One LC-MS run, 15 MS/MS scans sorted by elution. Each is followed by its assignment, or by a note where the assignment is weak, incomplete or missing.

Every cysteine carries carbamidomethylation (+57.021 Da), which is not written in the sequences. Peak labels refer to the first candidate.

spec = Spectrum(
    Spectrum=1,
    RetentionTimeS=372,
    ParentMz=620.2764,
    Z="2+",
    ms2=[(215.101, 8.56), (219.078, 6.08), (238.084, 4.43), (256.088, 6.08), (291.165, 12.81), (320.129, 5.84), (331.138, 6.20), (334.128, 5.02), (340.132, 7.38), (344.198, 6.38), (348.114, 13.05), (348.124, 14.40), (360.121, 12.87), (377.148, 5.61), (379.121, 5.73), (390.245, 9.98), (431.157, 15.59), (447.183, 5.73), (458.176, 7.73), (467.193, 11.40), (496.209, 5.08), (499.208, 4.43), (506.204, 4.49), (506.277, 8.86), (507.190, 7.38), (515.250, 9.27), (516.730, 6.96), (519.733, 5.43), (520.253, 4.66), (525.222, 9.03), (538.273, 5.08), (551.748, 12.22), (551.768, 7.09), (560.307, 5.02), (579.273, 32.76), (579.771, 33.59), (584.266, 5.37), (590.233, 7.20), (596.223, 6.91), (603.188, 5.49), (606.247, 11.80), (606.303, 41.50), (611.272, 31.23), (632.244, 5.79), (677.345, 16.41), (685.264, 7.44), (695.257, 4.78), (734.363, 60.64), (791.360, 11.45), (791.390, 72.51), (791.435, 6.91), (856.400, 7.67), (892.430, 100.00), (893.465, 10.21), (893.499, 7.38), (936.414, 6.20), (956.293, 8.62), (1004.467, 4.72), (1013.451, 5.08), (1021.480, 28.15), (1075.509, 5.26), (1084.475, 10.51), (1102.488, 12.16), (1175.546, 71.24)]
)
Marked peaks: y10 (892.430) | y9 (791.390) | y8 (734.363) | y6 (606.303) | p-H2O 2+ (611.272) | y11 (1021.480) | y7 (677.345) | b4-H2O (431.157) | b3 (348.124) | y3 (291.165) | DV internal (215.101) | b2 (219.078) | a3 (320.129) | y12-NH3 (1075.509) | y11-NH3 (1004.467)
Sequence: M[Oxidation]AETGGATDVSGK (0.99)
Monoisotopic mass: 1238.5449 Da | Explained intensity: 47% | Precursor neutral mass: 1238.538 Da | Stretches of unproven order: M1-A2, T8-V10, S11-K13

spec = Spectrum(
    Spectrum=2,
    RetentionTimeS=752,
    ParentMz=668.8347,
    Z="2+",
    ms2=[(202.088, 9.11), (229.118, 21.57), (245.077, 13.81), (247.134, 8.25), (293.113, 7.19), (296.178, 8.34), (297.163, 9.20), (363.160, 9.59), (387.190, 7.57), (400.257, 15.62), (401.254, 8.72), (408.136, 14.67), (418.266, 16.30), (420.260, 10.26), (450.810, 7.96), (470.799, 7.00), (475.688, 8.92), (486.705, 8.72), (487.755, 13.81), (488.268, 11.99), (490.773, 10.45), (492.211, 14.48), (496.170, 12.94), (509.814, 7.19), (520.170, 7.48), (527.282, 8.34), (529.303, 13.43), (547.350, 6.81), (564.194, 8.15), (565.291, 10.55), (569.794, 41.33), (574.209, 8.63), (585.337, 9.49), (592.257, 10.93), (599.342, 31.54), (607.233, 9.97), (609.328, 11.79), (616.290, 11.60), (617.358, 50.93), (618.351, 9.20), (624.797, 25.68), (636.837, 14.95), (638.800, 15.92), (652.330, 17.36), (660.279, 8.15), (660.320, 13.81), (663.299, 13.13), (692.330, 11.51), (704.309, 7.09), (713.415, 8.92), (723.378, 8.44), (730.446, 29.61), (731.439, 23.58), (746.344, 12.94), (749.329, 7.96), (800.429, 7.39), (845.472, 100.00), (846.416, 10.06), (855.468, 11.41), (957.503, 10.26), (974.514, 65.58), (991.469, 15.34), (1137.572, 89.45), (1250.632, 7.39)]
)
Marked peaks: y7 (845.472) | y9 (1137.572) | y8 (974.514) | y10-NH3 2+ (624.797) | b4 (492.211) | y8 2+ (487.755) | p-NH3 2+ (660.320) | b3 (363.160)
Sequence: AQYEEIANRSR (0.60)
Precursor neutral mass: 1335.655 Da

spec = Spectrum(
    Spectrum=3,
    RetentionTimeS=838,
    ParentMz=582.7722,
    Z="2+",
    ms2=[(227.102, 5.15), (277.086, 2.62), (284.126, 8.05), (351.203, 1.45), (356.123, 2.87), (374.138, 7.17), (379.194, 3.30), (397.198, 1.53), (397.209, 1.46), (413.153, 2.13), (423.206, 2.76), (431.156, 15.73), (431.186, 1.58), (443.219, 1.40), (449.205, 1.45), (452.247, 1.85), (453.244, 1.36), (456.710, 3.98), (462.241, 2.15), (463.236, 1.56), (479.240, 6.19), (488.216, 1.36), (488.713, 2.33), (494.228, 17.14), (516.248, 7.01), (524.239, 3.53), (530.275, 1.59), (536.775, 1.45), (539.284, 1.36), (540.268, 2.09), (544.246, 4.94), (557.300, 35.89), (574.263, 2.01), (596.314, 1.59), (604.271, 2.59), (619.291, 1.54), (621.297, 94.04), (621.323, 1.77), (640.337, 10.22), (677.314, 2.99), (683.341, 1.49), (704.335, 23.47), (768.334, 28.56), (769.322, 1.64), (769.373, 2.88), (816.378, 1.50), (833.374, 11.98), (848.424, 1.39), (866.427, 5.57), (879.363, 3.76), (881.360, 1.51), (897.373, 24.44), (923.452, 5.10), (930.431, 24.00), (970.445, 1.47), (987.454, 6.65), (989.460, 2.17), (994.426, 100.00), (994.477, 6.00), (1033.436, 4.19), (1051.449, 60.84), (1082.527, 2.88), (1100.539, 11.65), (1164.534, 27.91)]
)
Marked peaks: y8 (994.426) | y5 (621.297) | y9 (1051.449) | y5-CH4SO (557.300) | y6 (768.334) | p (1164.534) | y7 (897.373) | y8-CH4SO (930.431) | y6-CH4SO (704.335) | GPEM[Oxidation] internal (431.156) | y7-CH4SO (833.374) | PEM[Oxidation] internal (374.138) | a5 (516.248) | y9-CH4SO (987.454) | PE internal (227.102) | b5 (544.246) | y9-H2O (1033.436) | y7-H2O (879.363) | y4 (524.239) | b4-H2O (379.194) | PEM[Oxidation]-H2O internal (356.123) | y3 (423.206) | EM[Oxidation] internal (277.086) | y5-NH3 (604.271) | y8-H2O 2+ (488.713) | p-NH3 2+ (574.263) | b4 (397.209)
Sequence: IGPEM[Oxidation]PTM[Oxidation]TR (0.99)
Monoisotopic mass: 1163.5315 Da | Explained intensity: 81% | Precursor neutral mass: 1163.530 Da | Stretches of unproven order: M8-R10

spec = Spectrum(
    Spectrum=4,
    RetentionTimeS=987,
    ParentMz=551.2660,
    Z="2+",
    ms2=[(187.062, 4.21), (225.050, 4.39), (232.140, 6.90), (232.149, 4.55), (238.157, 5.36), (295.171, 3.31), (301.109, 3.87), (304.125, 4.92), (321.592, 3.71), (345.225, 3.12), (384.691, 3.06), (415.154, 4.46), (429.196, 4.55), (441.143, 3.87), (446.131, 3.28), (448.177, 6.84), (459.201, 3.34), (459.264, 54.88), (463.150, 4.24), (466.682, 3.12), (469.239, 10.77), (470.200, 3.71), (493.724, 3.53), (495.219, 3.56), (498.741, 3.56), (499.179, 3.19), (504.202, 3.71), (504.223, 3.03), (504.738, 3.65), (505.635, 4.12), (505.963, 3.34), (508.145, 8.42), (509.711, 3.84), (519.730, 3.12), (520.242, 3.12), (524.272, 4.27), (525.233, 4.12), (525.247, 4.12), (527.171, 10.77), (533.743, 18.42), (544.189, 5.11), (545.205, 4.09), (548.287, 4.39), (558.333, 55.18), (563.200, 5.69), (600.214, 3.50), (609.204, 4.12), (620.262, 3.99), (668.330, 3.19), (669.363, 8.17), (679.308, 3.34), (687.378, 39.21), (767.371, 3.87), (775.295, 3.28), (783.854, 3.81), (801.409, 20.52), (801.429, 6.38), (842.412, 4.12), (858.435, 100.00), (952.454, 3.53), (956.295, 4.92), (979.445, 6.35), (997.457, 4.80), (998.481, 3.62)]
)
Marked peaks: y8 (858.435) | y5 (558.333) | y4 (459.264) | y6 (687.378) | b5-NH3 (527.171) | y6-H2O (669.363) | y2 (232.140) | y7 (801.429) | b5 (544.189) | b4 (415.154) | b3 (301.109) | y3 (345.225)
Sequence: DQGNEVNIGR (0.99)
Monoisotopic mass: 1100.5210 Da | Explained intensity: 54% | Precursor neutral mass: 1100.517 Da | Stretches of unproven order: D1-Q2, G9-R10

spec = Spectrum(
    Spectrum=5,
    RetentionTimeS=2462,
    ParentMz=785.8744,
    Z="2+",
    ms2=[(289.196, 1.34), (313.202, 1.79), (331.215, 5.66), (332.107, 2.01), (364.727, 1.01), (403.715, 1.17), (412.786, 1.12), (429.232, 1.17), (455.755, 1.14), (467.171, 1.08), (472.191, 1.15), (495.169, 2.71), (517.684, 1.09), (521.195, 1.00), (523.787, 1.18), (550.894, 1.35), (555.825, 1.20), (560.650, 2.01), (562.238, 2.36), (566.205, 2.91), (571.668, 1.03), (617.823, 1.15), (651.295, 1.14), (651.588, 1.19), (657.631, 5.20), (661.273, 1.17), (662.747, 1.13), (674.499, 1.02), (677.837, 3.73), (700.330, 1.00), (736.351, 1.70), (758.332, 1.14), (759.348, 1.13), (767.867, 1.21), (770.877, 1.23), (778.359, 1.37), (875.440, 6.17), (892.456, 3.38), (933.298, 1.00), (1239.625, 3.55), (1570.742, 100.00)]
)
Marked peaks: p (1570.742) | y7-NH3 (875.440) | y2 (331.215) | y11 2+ (677.837) | y10 (1239.625) | y7 (892.456) | b5 (566.205) | b4 (495.169) | b3 (332.107) | b6-H2O (661.273) | b7-H2O (758.332) | a4 (467.171)
Sequence: SEDYALPSYVDRR (0.99)
Monoisotopic mass: 1569.7423 Da | Explained intensity: 77% | Precursor neutral mass: 1569.734 Da | Stretches of unproven order: S1-E2, P7-D11

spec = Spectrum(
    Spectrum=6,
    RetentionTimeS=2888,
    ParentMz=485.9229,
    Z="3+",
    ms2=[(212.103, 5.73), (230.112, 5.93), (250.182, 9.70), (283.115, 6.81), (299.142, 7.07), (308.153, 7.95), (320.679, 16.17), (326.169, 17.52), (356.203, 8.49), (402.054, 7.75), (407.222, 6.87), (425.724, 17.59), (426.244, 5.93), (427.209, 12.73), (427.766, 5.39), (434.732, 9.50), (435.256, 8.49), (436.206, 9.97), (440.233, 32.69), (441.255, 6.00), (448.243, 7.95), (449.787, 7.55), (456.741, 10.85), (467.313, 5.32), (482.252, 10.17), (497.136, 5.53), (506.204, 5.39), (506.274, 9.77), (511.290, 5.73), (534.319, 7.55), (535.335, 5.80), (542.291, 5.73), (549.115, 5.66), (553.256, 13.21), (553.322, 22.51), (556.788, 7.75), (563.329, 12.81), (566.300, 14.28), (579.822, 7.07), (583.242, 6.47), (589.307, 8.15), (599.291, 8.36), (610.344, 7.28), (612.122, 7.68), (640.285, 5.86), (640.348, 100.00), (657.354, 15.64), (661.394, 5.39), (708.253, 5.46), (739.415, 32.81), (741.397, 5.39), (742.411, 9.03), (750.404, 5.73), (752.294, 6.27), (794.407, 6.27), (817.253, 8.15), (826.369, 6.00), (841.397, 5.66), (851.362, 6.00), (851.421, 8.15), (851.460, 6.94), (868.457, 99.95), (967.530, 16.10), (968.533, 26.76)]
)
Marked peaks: y5 (640.348) | y7 (868.457) | y6 (739.415) | y3 (440.233) | y4 (553.322) | y7-H2O 2+ (425.724) | b3 (326.169) | y5 2+ (320.679) | y8 (967.530) | y7 2+ (434.732) | y7-NH3 (851.421) | y9-H2O 2+ (556.788)
Sequence: DPIYVEVSIHQR (0.99)
Monoisotopic mass: 1454.7518 Da | Explained intensity: 48% | Precursor neutral mass: 1454.747 Da | Stretches of unproven order: D1-I3, H10-R12

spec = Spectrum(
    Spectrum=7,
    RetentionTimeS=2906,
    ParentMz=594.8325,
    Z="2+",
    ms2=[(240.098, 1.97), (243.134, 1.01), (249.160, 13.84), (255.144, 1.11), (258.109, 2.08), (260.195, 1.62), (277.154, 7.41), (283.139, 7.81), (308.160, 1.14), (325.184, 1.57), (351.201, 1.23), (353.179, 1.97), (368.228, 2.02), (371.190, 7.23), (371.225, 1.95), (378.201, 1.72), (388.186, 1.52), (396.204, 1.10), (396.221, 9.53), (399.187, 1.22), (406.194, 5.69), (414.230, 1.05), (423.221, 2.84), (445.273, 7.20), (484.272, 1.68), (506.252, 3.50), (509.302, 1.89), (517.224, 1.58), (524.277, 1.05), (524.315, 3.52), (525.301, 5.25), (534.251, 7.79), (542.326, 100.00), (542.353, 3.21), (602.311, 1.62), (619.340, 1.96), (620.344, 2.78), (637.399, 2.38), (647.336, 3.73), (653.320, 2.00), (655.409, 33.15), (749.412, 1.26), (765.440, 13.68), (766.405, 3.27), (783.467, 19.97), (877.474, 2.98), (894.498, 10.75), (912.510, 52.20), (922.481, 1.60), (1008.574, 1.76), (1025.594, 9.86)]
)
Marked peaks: y5 (542.326) | y8 (912.510) | y6 (655.409) | y7 (783.467) | a2 (249.160) | y8-H2O (894.498) | y9 (1025.594) | QLPG internal (396.221) | PGQ internal (283.139) | b4 (534.251) | b2 (277.154) | LEQ internal (371.190) | y4 (445.273) | b3 (406.194) | y5-NH3 (525.301) | b5 (647.336) | EQ internal (258.109) | LEQ-H2O internal (353.179) | EQ-H2O internal (240.098) | a5 (619.340) | y3-NH3 (371.225) | y9-NH3 (1008.574) | a3 (378.201) | LEQL internal (484.272) | y2 (260.195) | b4-NH3 (517.224) | b3-H2O (388.186) | LE internal (243.134)
Sequence: YLEQLPGQLK (0.99)
Monoisotopic mass: 1187.6550 Da | Explained intensity: 85% | Precursor neutral mass: 1187.650 Da | Stretches of unproven order: G7-Q8, L9-K10

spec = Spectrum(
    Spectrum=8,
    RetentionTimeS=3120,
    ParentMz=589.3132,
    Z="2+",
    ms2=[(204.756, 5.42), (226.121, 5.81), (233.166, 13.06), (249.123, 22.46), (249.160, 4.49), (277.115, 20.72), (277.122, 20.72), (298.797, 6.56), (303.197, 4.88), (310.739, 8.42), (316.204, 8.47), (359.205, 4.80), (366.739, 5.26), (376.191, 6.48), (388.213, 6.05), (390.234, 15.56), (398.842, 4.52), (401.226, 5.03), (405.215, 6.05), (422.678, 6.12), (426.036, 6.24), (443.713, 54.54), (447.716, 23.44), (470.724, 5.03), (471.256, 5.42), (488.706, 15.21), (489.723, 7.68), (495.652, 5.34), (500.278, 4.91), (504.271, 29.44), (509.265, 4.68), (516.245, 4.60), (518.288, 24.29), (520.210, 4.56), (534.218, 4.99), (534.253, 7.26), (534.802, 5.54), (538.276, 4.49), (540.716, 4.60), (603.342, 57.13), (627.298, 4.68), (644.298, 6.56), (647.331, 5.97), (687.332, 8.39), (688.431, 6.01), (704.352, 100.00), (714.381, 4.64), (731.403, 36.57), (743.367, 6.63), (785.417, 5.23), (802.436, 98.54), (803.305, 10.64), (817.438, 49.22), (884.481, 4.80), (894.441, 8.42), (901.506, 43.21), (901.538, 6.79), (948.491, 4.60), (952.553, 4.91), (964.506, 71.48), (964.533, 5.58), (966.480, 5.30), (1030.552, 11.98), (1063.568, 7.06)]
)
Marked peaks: y7 (802.436) | y5 (603.342) | y8 (901.506) | y6 (731.403) | y4 (504.271) | a2 (249.123) | b2 (277.115) | y9 (1030.552) | b3 (376.191) | y7-NH3 (785.417) | y8-NH3 (884.481) | y6-NH3 (714.381)
Sequence: FEVAQVESLR (0.99)
Monoisotopic mass: 1176.6139 Da | Explained intensity: 35% | Precursor neutral mass: 1176.612 Da | Stretches of unproven order: E7-R10
Another precursor seems to contribute: LVFLGEQSVGK [z=2] - y4 (390.234) | y5 (518.288) | y6 (647.331) | y7 (704.352) | y8 (817.438) | y9 (964.506) | y10 (1063.568)

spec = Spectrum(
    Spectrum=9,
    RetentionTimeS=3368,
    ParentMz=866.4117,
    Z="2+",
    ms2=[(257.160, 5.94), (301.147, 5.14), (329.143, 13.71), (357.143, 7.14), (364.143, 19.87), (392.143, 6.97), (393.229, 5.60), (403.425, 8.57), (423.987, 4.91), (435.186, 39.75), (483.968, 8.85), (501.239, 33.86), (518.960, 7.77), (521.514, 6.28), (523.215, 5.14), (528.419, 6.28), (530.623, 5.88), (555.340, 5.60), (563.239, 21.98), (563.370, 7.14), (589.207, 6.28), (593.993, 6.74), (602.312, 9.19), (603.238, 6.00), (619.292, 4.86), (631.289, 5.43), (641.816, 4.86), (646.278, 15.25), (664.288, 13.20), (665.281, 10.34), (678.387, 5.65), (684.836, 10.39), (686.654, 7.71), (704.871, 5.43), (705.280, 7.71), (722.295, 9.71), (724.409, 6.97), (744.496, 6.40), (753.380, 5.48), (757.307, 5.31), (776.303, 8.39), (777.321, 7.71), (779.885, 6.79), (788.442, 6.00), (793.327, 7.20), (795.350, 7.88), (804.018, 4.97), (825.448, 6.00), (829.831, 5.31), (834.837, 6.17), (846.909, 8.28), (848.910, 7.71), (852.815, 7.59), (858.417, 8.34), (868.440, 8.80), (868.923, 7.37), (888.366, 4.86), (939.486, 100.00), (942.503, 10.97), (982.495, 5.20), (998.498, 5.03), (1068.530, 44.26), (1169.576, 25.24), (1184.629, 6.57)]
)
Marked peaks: y7 (939.486) | y8 (1068.530) | b4 (435.186) | y3 (501.239) | y9 (1169.576) | b5 (563.239) | b3 (364.143) | b6-H2O (646.278) | EAQ internal (329.143) | b6 (664.288) | y11 2+ (684.836) | PVLEY internal (602.312) | b7-NH3 (776.303) | b7 (793.327) | AQT internal (301.147)
Sequence: AYEAQTEPVLEYYR (0.90)
Monoisotopic mass: 1730.8152 Da | Explained intensity: 53% | Precursor neutral mass: 1730.809 Da | Stretches of unproven order: A1-E3, P8-E11, Y12-R14

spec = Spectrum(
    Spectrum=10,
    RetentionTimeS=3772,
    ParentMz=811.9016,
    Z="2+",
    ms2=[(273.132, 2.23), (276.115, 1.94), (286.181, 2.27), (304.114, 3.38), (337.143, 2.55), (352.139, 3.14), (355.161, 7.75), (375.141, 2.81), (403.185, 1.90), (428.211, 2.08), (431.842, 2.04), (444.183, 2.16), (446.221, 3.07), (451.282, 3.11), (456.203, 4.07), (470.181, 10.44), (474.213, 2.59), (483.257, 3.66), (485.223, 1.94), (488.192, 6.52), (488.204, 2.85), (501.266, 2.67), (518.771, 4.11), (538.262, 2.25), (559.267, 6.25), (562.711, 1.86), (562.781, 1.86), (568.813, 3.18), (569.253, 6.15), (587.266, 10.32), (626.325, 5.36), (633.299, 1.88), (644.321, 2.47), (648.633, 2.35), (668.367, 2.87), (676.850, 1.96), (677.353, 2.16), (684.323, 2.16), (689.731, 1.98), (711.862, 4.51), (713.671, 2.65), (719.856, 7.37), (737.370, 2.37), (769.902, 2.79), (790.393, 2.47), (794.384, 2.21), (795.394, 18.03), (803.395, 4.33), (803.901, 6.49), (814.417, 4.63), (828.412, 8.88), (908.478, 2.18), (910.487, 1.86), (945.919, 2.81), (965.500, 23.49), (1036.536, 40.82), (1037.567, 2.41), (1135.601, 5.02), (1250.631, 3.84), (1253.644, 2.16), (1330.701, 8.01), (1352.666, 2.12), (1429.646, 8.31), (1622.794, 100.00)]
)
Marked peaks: p (1622.794) | y9 (1036.536) | y8 (965.500) | y6 (795.394) | b5-H2O (470.181) | b6 (587.266) | b9 (828.412) | b4-H2O (355.161) | y13 2+ (719.856) | b5 (488.192) | p-NH3 2+ isotope (803.901) | a6 (559.267) | b6-H2O (569.253) | y10 (1135.601) | p-NH3 2+ (803.395) | y9 2+ (518.771) | y11 (1250.631) | y8 2+ (483.257) | STD internal (304.114) | y2-NH3 (286.181) | y7 (908.478)
Sequence: [Acetyl]-AASTDVAGLEESFRK (0.99)
Monoisotopic mass: 1621.7948 Da | Explained intensity: 70% | Precursor neutral mass: 1621.789 Da | Stretches of unproven order: A1-A2, S3-T4, E10-K15

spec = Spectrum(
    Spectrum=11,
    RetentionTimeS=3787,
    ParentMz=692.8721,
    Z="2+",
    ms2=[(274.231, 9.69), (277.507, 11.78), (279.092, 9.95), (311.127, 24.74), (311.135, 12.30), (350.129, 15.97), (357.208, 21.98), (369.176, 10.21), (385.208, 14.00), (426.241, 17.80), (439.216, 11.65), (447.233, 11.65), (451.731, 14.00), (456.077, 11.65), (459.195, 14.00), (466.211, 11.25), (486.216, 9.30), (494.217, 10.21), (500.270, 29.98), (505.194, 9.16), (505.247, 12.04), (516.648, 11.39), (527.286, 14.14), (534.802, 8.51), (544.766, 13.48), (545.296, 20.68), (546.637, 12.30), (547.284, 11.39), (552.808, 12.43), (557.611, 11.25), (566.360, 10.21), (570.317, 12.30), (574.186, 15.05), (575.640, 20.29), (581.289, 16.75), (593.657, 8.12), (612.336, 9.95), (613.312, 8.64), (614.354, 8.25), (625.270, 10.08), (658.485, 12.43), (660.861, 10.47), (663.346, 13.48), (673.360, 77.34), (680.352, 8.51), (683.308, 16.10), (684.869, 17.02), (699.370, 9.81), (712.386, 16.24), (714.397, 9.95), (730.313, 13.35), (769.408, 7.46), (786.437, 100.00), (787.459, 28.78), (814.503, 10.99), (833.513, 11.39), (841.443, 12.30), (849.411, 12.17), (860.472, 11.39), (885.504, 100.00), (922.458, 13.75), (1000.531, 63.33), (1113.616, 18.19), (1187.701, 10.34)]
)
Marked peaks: y6 (786.437) | y7 (885.504) | y5 (673.360) | y8 (1000.531) | a4 (357.208) | y4 (545.296) | y9 (1113.616) | b6-H2O (581.289) | b7 (712.386) | y4-H2O (527.286) | b4 (385.208) | y10-NH3 2+ (613.312) | y6-NH3 (769.408)
Sequence: AAELDVLQEQLR (0.99)
Monoisotopic mass: 1383.7358 Da | Explained intensity: 42% | Precursor neutral mass: 1383.730 Da | Stretches of unproven order: A1-E3, E9-R12

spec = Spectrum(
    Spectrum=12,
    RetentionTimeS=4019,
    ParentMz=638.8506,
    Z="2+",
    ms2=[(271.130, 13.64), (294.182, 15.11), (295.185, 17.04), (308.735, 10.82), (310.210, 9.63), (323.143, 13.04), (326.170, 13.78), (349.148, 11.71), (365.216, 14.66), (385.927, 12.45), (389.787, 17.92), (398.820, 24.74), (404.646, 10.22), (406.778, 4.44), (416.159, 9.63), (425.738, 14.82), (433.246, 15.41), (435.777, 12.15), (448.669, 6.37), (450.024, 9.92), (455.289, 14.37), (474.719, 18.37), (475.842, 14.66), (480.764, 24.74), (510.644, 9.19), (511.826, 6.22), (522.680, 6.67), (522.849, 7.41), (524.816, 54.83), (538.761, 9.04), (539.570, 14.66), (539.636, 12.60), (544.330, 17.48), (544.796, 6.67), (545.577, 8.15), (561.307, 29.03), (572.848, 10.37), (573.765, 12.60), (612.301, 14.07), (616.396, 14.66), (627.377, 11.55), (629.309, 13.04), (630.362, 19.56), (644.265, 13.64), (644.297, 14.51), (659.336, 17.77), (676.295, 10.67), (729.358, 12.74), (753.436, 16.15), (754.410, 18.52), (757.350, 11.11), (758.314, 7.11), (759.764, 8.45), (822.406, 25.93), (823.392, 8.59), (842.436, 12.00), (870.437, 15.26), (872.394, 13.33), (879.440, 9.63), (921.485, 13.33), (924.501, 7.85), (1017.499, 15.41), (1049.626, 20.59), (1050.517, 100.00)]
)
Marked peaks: y8 (1050.517) | y6 (822.406) | y4 (544.330) | b7 (870.437) | y2 (294.182) | b4 (455.289) | y7 (921.485) | YDH internal (416.159)
Sequence: LLEVYDHLFK (0.99)
Monoisotopic mass: 1275.6863 Da | Explained intensity: 22% | Precursor neutral mass: 1275.687 Da | Stretches of unproven order: Y5-D6, F9-K10

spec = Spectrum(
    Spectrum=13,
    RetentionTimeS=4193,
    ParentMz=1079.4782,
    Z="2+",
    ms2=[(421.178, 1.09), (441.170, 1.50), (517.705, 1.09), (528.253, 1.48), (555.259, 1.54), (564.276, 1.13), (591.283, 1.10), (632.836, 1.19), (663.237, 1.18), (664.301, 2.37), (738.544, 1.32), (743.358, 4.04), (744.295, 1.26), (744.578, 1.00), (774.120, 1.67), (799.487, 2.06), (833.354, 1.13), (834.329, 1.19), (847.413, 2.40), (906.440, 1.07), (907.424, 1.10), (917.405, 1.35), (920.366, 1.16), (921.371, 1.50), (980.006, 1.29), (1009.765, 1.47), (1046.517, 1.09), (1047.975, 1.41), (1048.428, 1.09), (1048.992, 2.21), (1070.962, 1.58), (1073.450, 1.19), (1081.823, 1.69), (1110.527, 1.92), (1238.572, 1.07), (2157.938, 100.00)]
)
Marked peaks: p (2157.938) | y9 (1110.527) | p-NH3 2+ (1070.962) | b5 (555.259) | b8 (920.366) | y4 (564.276) | b7 (833.354) | y9-CH4SO (1046.517) | b9 (1048.428) | y7 (906.440) | y10 (1238.572)
Sequence: APEAWDYSQGFVNEEM[Oxidation]IR (0.90)
Monoisotopic mass: 2156.9473 Da | Explained intensity: 74% | Precursor neutral mass: 2156.942 Da | Stretches of unproven order: A1-W5, D6-Y7, G10-F11, V12-E14, E15-R18

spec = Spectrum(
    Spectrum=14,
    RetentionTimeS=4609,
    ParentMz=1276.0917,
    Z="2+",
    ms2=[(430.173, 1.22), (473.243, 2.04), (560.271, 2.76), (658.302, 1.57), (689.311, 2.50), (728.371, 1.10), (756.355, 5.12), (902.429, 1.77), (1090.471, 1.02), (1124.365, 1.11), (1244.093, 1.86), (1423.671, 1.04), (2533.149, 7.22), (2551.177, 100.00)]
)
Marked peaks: b6 (756.355) | y5 (560.271) | y6 (689.311) | y4 (473.243) | p-CH4SO 2+ (1244.093) | y8 (902.429) | b3 (430.173)
Sequence: WNELNVGDVVM[Oxidation]VNYNVESPSNR (0.90)
Monoisotopic mass: 2550.1809 Da | Explained intensity: 13% | Precursor neutral mass: 2550.169 Da | Stretches of unproven order: W1-E3, L4-V6, G7-Y14, N15-V16, P19-R22

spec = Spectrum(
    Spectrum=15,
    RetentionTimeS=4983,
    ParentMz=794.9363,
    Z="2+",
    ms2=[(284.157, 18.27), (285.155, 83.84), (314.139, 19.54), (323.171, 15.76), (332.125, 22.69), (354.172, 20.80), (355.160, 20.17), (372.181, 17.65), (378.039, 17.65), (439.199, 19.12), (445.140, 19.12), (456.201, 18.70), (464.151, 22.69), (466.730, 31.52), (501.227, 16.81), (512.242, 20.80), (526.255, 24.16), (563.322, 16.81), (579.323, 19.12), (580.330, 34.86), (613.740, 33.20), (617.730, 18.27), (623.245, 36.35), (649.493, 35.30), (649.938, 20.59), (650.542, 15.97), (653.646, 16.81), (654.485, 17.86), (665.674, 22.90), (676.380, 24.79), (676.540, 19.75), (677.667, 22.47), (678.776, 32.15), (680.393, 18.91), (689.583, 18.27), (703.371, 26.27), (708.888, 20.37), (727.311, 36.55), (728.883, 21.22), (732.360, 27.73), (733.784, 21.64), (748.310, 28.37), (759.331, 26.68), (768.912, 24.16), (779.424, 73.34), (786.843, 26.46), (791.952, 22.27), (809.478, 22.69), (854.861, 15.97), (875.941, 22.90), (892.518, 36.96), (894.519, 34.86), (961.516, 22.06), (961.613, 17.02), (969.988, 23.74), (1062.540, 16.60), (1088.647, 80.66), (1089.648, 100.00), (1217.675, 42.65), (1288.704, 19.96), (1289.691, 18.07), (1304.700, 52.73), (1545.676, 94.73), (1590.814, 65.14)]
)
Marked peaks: y10 isotope (1089.648) | b3 (285.155) | y10 (1088.647) | y7 (779.424) | y12 (1304.700) | y11 (1217.675) | y8 (892.518) | b4-H2O (354.172) | b4-NH3 (355.160) | y5 (579.323) | b4 (372.181) | b5 (501.227)
Sequence: NGLSEPVLTVSLFGR (0.90)
Monoisotopic mass: 1587.8621 Da | Explained intensity: 30% | Precursor neutral mass: 1587.858 Da | Stretches of unproven order: N1-L3, P6-V7, T9-V10, S11-R15

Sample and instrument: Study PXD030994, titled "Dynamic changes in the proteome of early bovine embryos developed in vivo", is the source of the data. The origin of the sample is Bos taurus. Proteins were proteolysed with trypsin. Recorded on timsTOF Pro.